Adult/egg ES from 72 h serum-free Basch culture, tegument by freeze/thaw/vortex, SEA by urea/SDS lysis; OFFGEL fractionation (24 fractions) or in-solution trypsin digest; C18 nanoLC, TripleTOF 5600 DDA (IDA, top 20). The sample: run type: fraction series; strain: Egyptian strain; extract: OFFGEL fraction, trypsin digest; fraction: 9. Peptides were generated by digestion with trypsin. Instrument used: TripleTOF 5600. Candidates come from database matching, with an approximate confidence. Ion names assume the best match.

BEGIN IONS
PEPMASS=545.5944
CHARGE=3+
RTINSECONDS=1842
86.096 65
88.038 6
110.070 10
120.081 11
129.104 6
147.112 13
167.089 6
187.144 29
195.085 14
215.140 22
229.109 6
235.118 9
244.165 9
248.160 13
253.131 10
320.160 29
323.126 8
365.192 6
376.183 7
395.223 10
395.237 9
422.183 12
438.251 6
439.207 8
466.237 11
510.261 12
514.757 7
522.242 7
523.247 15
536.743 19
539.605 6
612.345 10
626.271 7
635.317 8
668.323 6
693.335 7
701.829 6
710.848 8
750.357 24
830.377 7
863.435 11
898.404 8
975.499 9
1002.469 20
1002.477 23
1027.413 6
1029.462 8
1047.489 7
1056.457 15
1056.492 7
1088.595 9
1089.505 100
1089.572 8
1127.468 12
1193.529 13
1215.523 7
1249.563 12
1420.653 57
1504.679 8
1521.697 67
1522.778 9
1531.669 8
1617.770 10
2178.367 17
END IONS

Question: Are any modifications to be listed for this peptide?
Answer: Yes (carbamidomethylation on C9).

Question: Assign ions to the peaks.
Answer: 147.112 = y1 +K, 248.160 = y2 +T, 395.223 = y3 +F, 510.261 = y4 +D, 898.404 = y7 +C(cam)ID, 1056.457 = y9 +GT, 1193.529 = y10 +H, 1420.653 = y13 +GLG, 1521.697 = y14 +T, 215.140 = b2 +IT, 129.104 = y1-H2O, 701.829 = y13-H2O++, 1504.679 = y14-NH3, 187.144 = a2, 244.165 = a3, 539.605 = p-H2O+++, 365.192 = internal-GLGH, 86.096 = immonium L/I, 88.038 = immonium D, 110.070 = immonium H, 120.081 = immonium F

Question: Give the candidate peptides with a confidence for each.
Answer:
1) ITGLGHGTC(cam)IDDFTK 0.99